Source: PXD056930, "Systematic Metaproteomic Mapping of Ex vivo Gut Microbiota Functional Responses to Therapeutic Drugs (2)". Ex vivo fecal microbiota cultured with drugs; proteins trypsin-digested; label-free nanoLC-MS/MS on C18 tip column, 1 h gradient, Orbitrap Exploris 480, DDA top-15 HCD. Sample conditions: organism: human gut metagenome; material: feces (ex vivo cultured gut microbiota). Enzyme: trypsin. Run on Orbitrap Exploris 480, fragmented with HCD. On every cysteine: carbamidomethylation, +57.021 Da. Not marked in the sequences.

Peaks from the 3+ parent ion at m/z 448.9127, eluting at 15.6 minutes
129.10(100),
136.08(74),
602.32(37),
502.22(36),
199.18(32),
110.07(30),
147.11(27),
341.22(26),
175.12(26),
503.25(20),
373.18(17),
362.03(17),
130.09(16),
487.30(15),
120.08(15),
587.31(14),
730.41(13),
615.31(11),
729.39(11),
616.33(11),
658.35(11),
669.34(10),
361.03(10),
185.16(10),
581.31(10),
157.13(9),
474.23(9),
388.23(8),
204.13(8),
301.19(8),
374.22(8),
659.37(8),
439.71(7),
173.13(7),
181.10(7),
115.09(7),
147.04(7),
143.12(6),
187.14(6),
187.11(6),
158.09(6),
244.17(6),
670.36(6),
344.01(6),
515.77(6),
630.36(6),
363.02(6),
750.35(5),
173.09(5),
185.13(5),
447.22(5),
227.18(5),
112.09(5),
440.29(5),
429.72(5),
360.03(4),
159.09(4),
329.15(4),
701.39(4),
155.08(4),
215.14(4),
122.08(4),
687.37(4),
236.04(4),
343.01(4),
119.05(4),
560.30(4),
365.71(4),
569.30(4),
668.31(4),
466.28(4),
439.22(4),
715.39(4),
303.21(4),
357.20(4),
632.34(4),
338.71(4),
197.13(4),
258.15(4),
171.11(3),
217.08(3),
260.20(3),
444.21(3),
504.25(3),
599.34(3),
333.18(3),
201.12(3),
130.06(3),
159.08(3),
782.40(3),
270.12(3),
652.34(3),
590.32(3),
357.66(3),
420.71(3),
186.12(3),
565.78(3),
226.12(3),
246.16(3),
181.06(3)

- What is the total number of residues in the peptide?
  It has 11 residues.

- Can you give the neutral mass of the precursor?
  Taking the proton mass 1.00728 off the m/z and then multiplying by 3 gives 1343.716 Da.

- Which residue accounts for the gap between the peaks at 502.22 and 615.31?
  Observed 113.09, residue mass 113.08, matched to leucine or isoleucine (L/I).

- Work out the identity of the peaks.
  y5: 602.32
b4: 502.22
y1: 175.12
b3: 373.18
y4: 487.30
a5: 587.31
y6: 730.41
b5: 615.31
a4: 474.23
y3: 388.23
y1-NH3: 158.09
imm(R-NH3): 112.09
b7²⁺: 429.72
y6²⁺: 365.71
y6-NH3²⁺: 357.20
b7-H2O²⁺: 420.71

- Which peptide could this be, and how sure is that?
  {"RTDELKDVNVR": "almost certain, 99%"}

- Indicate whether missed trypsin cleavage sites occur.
  The count is 2, after R1 and K6.